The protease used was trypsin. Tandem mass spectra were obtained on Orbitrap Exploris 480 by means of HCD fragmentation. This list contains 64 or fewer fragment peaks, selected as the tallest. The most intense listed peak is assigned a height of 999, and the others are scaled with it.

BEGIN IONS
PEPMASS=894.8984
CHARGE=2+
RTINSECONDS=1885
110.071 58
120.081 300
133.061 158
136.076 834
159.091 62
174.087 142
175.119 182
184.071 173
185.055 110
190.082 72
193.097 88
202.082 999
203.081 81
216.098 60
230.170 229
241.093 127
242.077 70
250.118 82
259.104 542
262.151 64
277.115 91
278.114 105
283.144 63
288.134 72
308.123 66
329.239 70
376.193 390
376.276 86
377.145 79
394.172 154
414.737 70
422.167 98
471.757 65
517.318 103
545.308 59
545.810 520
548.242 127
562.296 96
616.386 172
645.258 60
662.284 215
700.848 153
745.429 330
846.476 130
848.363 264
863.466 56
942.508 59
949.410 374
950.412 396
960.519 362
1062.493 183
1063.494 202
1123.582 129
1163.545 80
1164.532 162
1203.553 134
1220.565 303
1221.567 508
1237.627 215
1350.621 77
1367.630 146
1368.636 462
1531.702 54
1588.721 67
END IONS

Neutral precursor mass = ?
Result 1787.782 Da; calc: (m/z − 1.00728) × 2.

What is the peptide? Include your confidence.
1. NSGYFGTLTWNGDNSR: confident, 99%

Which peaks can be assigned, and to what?
120.081 is F immonium; 136.076 is Y immonium; 159.091 is W immonium; 174.087 is a2; 175.119 is y1; 184.071 is b2-H2O; 185.055 is b2-NH3; 202.082 is b2; 241.093 is b3-H2O; 242.077 is b3-NH3; 259.104 is b3; 262.151 is y2; 288.134 is internal-TW; 308.123 is internal-SGY; 376.193 is y3; 394.172 is a4; 422.167 is b4; 548.242 is y5; 645.258 is y6-NH3; 662.284 is y6; 848.363 is y7; 949.410 is y8; 950.412 is y8 M+1; 1062.493 is y9; 1063.494 is y9 M+1; 1163.545 is y10; 1220.565 is y11; 1367.630 is y12

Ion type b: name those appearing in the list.
b2, b3 and b4.